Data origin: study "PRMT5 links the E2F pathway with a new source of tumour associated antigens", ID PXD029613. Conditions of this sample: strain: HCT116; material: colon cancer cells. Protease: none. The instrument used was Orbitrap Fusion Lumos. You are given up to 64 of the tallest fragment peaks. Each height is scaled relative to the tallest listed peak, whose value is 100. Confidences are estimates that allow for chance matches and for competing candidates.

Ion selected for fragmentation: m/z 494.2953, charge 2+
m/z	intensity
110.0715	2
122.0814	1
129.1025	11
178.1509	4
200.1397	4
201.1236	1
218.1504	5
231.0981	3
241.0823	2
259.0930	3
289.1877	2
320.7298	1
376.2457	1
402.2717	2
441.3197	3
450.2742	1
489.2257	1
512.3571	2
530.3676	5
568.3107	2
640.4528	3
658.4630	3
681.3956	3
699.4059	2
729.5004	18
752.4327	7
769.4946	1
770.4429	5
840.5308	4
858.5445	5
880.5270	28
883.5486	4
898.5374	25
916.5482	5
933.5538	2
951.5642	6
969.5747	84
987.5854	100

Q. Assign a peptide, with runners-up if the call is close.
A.
  EEAKKIAKA, almost certain

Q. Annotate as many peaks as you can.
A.
218.1504,y2
289.1877,y3
402.2717,y4
530.3676,y5
658.4630,y6
729.5004,y7
858.5445,y8
259.0930,b2
699.4059,b6
770.4429,b7
898.5374,b8
200.1397,y2-H2O
201.1236,y2-NH3
840.5308,y8-H2O
241.0823,b2-H2O
568.3107,b5-H2O
681.3956,b6-H2O
752.4327,b7-H2O
880.5270,b8-H2O
231.0981,a2
987.5854,precursor
441.3197,AKKI internal